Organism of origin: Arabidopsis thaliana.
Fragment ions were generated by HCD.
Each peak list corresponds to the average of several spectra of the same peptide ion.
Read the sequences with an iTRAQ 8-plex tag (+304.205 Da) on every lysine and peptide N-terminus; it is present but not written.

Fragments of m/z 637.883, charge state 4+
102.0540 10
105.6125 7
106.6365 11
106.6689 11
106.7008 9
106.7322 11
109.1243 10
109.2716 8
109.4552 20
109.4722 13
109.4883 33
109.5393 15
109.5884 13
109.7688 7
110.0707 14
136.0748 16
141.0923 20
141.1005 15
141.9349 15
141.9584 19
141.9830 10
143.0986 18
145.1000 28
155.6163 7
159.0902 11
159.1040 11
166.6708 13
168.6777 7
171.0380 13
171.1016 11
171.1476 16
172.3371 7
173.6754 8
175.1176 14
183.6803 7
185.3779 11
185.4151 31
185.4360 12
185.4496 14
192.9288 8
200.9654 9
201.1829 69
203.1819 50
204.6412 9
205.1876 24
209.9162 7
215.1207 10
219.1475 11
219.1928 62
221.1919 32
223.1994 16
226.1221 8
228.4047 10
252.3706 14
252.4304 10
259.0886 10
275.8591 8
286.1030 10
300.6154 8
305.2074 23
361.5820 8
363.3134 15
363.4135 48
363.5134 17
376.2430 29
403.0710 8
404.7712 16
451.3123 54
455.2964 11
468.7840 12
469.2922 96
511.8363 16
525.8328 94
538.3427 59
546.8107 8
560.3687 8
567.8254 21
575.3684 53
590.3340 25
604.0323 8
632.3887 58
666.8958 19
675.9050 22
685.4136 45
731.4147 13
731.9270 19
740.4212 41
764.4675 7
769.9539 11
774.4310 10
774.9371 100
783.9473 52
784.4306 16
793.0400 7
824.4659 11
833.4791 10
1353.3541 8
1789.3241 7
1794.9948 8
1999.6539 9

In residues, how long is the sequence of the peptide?
Its length is 15 residues.

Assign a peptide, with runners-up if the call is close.
AKEIVNSESVVVFSK - very strong

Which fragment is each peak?
451.3123 = y1 | 538.3427 = y2 | 685.4136 = y3 | 376.2430 = b1 | 404.7712 = b2^2 | 469.2922 = b3^2 | 525.8328 = b4^2 | 575.3684 = b5^2 | 632.3887 = b6^2 | 675.9050 = b7^2 | 740.4212 = b8^2 | 783.9473 = b9^2 | 833.4791 = b10^2 | 666.8958 = b7-H2O^2 | 731.4147 = b8-H2O^2 | 731.9270 = b8-NH3^2 | 774.9371 = b9-H2O^2 | 824.4659 = b10-H2O^2 | 102.0540 = imm. E | 305.2074 = whole tag

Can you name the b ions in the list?
b1, b2, b3, b4, b5, b6, b7, b8, b9 and b10.

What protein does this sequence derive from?
Glutaredoxin-C2 (GRXC2, Q9FNE2), residues 6 to 20.

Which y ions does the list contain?
y1, y2 and y3.

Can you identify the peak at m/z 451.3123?
The peak at m/z 451.3123 belongs to y1, i.e. the last residue (K), charge 1+.